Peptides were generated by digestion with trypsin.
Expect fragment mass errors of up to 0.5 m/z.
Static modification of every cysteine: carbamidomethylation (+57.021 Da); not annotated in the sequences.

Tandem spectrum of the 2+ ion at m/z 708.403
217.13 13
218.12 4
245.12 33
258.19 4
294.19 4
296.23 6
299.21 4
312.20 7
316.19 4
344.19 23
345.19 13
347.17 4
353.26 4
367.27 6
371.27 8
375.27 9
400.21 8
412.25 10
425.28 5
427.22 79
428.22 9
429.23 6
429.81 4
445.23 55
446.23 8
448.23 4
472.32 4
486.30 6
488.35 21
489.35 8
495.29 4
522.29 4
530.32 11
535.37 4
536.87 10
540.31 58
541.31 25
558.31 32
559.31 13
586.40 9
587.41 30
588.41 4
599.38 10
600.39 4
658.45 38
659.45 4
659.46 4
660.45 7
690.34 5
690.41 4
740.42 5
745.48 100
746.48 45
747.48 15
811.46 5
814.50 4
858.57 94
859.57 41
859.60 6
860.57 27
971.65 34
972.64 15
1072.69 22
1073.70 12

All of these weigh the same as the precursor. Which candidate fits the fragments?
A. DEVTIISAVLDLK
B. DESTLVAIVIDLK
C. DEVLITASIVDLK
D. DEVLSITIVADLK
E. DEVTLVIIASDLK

Choice A, DEVTIISAVLDLK. b and y ion matches: 16 for A, 5 for B, 8 for C, 8 for D and 12 for E.

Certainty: 0.99
Annotated peaks: y3 = 375.27, y4 = 488.35, y5 = 587.41, y6 = 658.45, y7 = 745.48, y8 = 858.57, y8²⁺ = 429.81, y9 = 971.65, y9²⁺ = 486.30, y10 = 1072.69, y10²⁺ = 536.87, y11²⁺ = 586.40, b2 = 245.12, b3 = 344.19, b4 = 445.23, b5 = 558.31, b4-H2O = 427.22, b5-H2O = 540.31, b7-H2O = 740.42, b8-H2O = 811.46, a2 = 217.13, a3 = 316.19, a5 = 530.32, b4-H2O M+1 = 428.22, b4 M+1 = 446.23, y4 M+1 = 489.35, b5-H2O M+1 = 541.31, b5 M+1 = 559.31, y5 M+1 = 588.41, y6 M+1 = 659.45, y7 M+1 = 746.48, y8 M+1 = 859.57, y9 M+1 = 972.64, y10 M+1 = 1073.70